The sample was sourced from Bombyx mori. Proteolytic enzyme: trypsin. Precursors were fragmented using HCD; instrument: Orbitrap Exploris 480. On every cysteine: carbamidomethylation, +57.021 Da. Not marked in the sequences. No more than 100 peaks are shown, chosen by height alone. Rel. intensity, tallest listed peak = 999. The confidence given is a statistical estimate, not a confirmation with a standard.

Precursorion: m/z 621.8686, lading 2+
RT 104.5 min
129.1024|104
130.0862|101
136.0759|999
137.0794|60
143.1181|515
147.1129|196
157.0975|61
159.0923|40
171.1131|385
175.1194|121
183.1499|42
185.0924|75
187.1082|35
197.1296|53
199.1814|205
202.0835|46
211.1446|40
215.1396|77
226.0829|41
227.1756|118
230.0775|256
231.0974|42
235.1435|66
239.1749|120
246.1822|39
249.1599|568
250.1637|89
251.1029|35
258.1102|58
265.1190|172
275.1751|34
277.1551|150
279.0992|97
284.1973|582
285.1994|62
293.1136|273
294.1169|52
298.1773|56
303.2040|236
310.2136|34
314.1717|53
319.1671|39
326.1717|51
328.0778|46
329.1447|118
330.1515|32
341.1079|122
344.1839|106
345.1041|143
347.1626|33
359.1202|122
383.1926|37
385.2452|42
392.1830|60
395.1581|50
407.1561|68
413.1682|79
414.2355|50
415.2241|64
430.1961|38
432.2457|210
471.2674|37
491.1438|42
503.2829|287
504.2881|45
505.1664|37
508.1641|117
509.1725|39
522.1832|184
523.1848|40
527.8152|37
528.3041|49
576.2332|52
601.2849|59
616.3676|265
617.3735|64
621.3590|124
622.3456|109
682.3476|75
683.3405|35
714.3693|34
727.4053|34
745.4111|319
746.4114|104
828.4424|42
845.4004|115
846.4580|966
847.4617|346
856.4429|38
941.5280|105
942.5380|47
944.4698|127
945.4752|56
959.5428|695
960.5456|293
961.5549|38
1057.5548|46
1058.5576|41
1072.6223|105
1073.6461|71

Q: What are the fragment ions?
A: 147.1129 -> y1 +K, 246.1822 -> y2 +V, 303.2040 -> y3 +G, 432.2457 -> y4 +E, 503.2829 -> y5 +A, 616.3676 -> y6 +L, 745.4111 -> y7 +E, 846.4580 -> y8 +T, 959.5428 -> y9 +L, 1072.6223 -> y10 +I, 171.1131 -> b2 +GL, 284.1973 -> b3 +I, 129.1024 -> y1-18, 130.0862 -> y1-17, 414.2355 -> y4-18, 415.2241 -> y4-17, 727.4053 -> y7-18, 828.4424 -> y8-18, 941.5280 -> y9-18, 471.2674 -> y9-18(2+), 527.8152 -> y10-18(2+), 528.3041 -> y10-17(2+), 143.1181 -> a2, 157.0975 -> int GV, 197.1296 -> int LT-18, 199.1814 -> int LI-28, 215.1396 -> int LT, 227.1756 -> int LI, 231.0974 -> int TE, 258.1102 -> int AEG, 314.1717 -> int ELA, 326.1717 -> int LTE-18, 344.1839 -> int LTE, 285.1994 -> b3 13C, 504.2881 -> y5 13C, 617.3735 -> y6 13C, 746.4114 -> y7 13C, 847.4617 -> y8 13C, 942.5380 -> y9-18 13C, 960.5456 -> y9 13C, 961.5549 -> y9 13C2

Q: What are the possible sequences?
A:
1) GLILTELAEGVK - 0.99

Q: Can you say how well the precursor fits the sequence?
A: The deviation from the calculated m/z of 621.8688 is -0.4 ppm.

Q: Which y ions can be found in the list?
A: y1, y2, y3, y4, y5, y6, y7, y8, y9 and y10.

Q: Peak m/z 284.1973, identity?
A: The ion b3 accounts for m/z 284.1973: the first 3 residues (GLI), charge 1+.